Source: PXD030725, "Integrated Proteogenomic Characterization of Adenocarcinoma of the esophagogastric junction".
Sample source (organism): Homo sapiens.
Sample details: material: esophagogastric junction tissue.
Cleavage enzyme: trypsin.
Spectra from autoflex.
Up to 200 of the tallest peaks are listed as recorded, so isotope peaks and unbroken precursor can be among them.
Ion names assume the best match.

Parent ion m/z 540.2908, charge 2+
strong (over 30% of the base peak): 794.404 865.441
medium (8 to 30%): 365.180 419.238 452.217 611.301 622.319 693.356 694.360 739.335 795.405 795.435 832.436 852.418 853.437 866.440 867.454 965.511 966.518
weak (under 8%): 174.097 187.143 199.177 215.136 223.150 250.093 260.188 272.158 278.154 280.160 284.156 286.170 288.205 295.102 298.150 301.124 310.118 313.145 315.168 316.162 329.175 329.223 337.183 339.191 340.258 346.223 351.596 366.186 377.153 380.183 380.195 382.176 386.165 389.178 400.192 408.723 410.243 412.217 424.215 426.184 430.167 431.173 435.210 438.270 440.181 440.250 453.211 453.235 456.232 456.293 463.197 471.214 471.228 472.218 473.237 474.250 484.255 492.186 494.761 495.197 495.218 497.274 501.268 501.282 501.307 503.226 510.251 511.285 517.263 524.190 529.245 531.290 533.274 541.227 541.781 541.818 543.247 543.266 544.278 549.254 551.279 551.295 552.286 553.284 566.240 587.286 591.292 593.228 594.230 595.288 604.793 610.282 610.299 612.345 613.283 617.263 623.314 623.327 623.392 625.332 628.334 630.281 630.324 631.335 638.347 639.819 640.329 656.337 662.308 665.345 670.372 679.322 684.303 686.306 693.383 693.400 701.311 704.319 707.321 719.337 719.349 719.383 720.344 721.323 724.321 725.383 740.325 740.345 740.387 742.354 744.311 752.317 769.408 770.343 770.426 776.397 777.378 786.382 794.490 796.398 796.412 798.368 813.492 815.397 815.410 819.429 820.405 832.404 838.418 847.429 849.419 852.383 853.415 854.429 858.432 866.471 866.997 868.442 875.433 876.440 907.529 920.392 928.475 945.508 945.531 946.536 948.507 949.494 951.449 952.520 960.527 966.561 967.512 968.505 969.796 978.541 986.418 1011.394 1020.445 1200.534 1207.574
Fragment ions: 278.15 [y2 +MK]; 365.18 [y3 +S]; 452.22 [y4 +S]; 551.28 [y5 +V]; 622.32 [y6 +A]; 693.36 [y7 +A]; 794.40 [y8 +T]; 865.44 [y9 +A]; 978.54 [y10 +L]; 215.14 [b2 +TL]; 286.17 [b3 +A]; 533.27 [y5-H2O]; 776.40 [y8-H2O]; 777.38 [y8-NH3]; 847.43 [y9-H2O]; 424.22 [y9-H2O++]; 960.53 [y10-H2O]; 440.25 [b5-H2O]; 511.29 [b6-H2O]; 187.14 [a2]; 531.29 [precursor-H2O++]; 366.19 [y3 isotope]; 552.29 [y5 isotope]; 623.33 [y6 isotope]; 694.36 [y7 isotope]; 795.41 [y8 isotope]; 796.41 [y8 2nd isotope]; 866.44 [y9 isotope]
Plausible peptides:
* TLATAAVSSMK (99%)
Modified residues: none; Chemical formula: C45H82N12O16S; Mass error: -2.0 ppm; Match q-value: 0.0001; Cleavage: one end was not made by the enzyme; Stretches of unproven order: M10-K11